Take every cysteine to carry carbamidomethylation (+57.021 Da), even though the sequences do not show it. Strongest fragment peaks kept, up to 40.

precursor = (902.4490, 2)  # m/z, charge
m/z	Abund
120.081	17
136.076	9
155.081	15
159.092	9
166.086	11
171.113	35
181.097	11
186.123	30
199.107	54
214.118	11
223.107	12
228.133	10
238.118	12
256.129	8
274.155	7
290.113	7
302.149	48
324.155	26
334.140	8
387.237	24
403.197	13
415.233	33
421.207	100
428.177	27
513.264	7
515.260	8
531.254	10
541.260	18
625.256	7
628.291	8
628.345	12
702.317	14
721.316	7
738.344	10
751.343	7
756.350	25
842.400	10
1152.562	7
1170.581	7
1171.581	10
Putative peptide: NVPGFLPTNDLSQPTGF (strong, 90%)
Calculated monoisotopic mass: 1802.8839 Da | Mass error: -0.3 ppm | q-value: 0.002 | Protein's organism: Homo sapiens
Annotated peaks: F immonium 120.081; y1 166.086; a2 186.123; b2 214.118; y2 223.107; internal PTG-H2O 238.118; internal PTG 256.129; internal PGF 302.149; y3 324.155; y4-H2O 403.197; internal PGFL 415.233; y4 421.207; internal PTND 428.177; b5 515.260; y5-H2O 531.254; internal PTNDL 541.260; internal PTNDLS 628.291; b6 628.345

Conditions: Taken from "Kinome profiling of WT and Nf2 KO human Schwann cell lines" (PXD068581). This one is from Homo sapiens. Recorded for this sample: strain: hTERT ipn02.3 2lambda Schwann cell line; material: cultured Schwann cells; genotype: NF2 knockout; clone: NF2 knockout clone 3; medium: DMEM with 10% fetal bovine serum; extract: multiplexed kinase inhibitor bead (MIB) enrichment. The protease here was trypsin. For these measurements the instrument was Q Exactive HF and fragmentation was done by HCD.